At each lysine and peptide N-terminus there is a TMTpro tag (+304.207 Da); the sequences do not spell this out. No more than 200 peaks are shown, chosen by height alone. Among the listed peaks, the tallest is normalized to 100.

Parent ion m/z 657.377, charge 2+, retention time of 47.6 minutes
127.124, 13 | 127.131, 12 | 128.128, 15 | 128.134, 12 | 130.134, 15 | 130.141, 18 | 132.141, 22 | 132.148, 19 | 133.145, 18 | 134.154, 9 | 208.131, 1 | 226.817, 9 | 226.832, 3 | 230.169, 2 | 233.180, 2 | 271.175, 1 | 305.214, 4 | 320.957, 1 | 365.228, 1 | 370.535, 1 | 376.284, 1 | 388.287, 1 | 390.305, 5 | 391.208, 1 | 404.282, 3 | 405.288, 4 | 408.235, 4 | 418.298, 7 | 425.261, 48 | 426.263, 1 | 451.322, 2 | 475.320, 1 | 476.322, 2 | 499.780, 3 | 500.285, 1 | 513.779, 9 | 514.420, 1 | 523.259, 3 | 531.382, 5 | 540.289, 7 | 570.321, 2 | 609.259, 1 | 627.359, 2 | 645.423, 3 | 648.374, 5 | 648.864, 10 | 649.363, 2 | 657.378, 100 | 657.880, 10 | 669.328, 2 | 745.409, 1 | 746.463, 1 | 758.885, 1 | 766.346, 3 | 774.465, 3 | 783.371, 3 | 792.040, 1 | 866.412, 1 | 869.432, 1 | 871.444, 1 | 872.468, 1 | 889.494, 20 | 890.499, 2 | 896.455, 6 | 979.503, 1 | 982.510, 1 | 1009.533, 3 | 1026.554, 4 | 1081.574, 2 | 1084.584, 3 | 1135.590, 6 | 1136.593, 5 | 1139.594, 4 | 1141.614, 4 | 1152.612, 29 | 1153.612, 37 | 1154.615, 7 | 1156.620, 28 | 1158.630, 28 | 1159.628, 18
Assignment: LINEDHIR
ID confidence: almost certain
Modified residues: only the fixed ones; Chemical formula: C51[13C]7H97N15[15N]2O17; Calculated monoisotopic mass: 1312.7424 Da; Bond coverage: 7 of 7; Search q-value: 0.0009; Source protein: Phosphate-specific transport system accessory protein PhoU (phoU, Q6MP49); Position in protein: 54-61; Precursor neutral mass: 1312.739 Da
Labelled peaks:
ion	m/z
precursor^2+	657.38
y3	425.26
reporter ion	132.14
b5	889.49
reporter ion	132.15
reporter ion	133.15
reporter ion	130.14
reporter ion	128.13
reporter ion	130.13
reporter ion	127.12
reporter ion	127.13
reporter ion	128.13
precursor^2+ M+1	657.88
precursor-NH3^2+	648.86
reporter ion	134.15
b6^2+	513.78
b1	418.30
y4	540.29
y7	896.46
precursor-H2O^2+	648.37
b2	531.38
a1	390.31
y3-NH3	408.24
b6	1026.55
whole tag	305.21
y4-NH3	523.26
b4	774.47
b3	645.42
y6	783.37
b6-NH3	1009.53
y6-NH3	766.35
precursor-NH3^2+ M+1	649.36
y5	669.33
b7^2+	570.32
b5 M+1	890.50
y3 M+1	426.26
b5-NH3	872.47
y2-NH3	271.18

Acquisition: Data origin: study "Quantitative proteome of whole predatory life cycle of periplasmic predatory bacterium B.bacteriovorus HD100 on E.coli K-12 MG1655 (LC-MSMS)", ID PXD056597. The sample was sourced from Bdellovibrio bacteriovorus HD100. The sample: strain: HD100 and K-12 MG1655; material: cell pellet; genotype: wild type; medium: Ca/HEPES buffer. The digest was prepared with trypsin. Instrument: Orbitrap Fusion Lumos.